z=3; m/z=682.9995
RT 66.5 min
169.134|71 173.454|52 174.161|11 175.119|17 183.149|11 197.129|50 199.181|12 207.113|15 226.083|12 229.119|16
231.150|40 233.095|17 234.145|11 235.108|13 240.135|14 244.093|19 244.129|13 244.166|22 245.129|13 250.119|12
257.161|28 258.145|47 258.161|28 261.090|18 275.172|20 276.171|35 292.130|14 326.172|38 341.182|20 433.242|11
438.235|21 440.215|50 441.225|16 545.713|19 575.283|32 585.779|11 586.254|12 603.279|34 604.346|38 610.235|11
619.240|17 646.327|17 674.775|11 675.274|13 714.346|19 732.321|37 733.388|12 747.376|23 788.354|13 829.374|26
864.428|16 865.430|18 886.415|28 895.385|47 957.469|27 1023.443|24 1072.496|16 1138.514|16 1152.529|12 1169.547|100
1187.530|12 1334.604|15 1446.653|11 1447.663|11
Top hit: KFPVENYPDKDEFYQK
Match probability: 0.99
PTMs: none
Matched intensity: 42%
Cleavages seen: 10 of 15
Protein: Endolytic murein transglycosylase (mltG, D5RDE2)
Residues: 174-189
Organism: Fusobacterium nucleatum
Precursor neutral mass: 2045.977 Da
Stretches of unproven order: K1-F2, P3-V4, N6-Y7, E12-F13, Q15-K16
Peak labels: y2-H2O (257.161), y2-NH3 (258.145), b2-H2O (258.161), y2 (275.172), b2 (276.171), PVE internal (326.172), PDK internal (341.182), y3 (438.235), PVEN internal (440.215), PVENY internal (603.279), y5 (714.346), PDKDEF internal (732.321), y12++ (788.354), y6 (829.374), y14++ (886.415), y7 (957.469), y8 (1072.496), y9-NH3 (1152.529), y9 (1169.547), y11 (1446.653), y11 isotope (1447.663)

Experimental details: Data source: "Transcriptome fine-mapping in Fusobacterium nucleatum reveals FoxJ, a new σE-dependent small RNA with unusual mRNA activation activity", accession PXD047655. The sample is from Fusobacterium nucleatum subsp. nucleatum ATCC 23726. Conditions of this sample: strain: ATCC 23726; material: cells; genome: NZ_CP028109.1. Digestion was done with trypsin. Acquired on Orbitrap Fusion with HCD.